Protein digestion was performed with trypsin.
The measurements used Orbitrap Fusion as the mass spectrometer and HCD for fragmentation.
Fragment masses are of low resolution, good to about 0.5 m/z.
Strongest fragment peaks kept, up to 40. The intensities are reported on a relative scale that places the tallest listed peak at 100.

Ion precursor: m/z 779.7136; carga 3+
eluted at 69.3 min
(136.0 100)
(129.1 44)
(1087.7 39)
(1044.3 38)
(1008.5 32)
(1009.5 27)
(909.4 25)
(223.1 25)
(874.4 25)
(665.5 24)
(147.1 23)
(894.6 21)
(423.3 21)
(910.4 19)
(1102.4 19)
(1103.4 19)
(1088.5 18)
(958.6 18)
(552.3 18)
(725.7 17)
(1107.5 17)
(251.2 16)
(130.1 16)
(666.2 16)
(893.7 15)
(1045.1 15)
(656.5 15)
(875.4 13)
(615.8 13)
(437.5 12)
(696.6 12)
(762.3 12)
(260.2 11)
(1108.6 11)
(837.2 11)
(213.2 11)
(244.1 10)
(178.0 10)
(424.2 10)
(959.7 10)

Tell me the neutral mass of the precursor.
That works out to 2336.119 Da: (m/z − 1.00728) × 3.

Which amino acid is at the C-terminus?
That is lysine (K).

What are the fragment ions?
147.1  y1
260.2  y2
423.3  y3
552.3  y4
909.4  y7
1008.5  y8
1107.5  y9
958.6  y16++
1044.3  y18++
696.6  y18+++
1087.7  y19++
251.2  b2
874.4  b8
1102.4  b10
615.8  b11++
837.2  b15++
129.1  y1-H2O
762.3  y6-H2O
656.5  b12-H2O++
223.1  a2
665.5  y5 or b12++
893.7  b16++ or y15++
136.0  immonium Y
875.4  b8 isotope
1108.6  y9 isotope

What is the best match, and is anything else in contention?
1) YSGNEAHDVEKVVEDIEYLK - very strong, 99%

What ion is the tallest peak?
What appears at m/z 136.0 is immonium Y, namely the immonium ion of tyrosine.

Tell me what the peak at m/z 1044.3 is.
m/z 1044.3: y18++, the last 18 residues (GNEAHDVEKVVEDIEYLK), charge 2+.